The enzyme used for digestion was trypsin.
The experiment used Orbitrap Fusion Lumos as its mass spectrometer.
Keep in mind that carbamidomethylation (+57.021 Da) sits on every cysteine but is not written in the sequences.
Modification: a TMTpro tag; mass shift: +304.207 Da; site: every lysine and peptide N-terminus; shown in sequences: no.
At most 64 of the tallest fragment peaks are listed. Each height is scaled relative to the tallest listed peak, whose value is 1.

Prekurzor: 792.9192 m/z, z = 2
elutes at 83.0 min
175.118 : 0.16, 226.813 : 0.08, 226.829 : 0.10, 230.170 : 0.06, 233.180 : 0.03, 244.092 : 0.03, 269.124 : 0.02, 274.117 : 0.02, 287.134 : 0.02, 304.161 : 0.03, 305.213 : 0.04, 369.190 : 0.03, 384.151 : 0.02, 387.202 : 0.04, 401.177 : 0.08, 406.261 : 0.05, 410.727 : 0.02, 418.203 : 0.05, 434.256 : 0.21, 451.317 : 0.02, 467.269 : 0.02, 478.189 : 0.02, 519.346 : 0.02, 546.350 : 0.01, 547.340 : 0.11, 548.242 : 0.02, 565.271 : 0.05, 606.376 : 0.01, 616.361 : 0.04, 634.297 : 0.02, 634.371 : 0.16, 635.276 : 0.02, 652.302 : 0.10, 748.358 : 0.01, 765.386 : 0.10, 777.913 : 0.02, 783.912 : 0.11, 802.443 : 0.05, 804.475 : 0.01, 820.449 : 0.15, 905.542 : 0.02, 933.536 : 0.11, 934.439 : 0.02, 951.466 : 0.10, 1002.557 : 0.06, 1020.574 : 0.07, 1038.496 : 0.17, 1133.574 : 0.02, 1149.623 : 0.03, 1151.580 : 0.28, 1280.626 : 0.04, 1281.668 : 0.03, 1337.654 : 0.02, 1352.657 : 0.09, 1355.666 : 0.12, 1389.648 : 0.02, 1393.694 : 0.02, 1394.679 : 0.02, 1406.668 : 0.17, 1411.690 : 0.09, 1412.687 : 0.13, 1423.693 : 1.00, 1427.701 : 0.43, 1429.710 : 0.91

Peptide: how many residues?
Its length is 10 residues.

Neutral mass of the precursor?
Multiplying (m/z − 1.00728) by 2 gives a neutral mass of 1583.824 Da.

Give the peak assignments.
175.118 is y1 +R, 304.161 is y2 +E, 418.203 is y3 +N, 565.271 is y4 +F, 652.302 is y5 +S, 765.386 is y6 +L, 951.466 is y7 +W, 1038.496 is y8 +S, 1151.580 is y9 +L, 434.256 is b1 +E, 547.340 is b2 +L, 634.371 is b3 +S, 820.449 is b4 +W, 933.536 is b5 +L, 1020.574 is b6 +S, 1281.668 is b8 +FN, 287.134 is y2-NH3, 401.177 is y3-NH3, 548.242 is y4-NH3, 634.297 is y5-H2O, 635.276 is y5-NH3, 748.358 is y6-NH3, 934.439 is y7-NH3, 1133.574 is y9-H2O, 616.361 is b3-H2O, 802.443 is b4-H2O, 1002.557 is b6-H2O, 1149.623 is b7-H2O, 1393.694 is b9-NH3, 406.261 is a1, 519.346 is a2, 606.376 is a3, 905.542 is a5, 783.912 is precursor-H2O 2+, 244.092 is internal-NE, 274.117 is internal-SW, 369.190 is internal-LSW-H2O, 387.202 is internal-LSW, 478.189 is internal-SFNE, 305.213 is whole tag

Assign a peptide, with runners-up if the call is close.
ELSWLSFNER
Posterior probability: 99%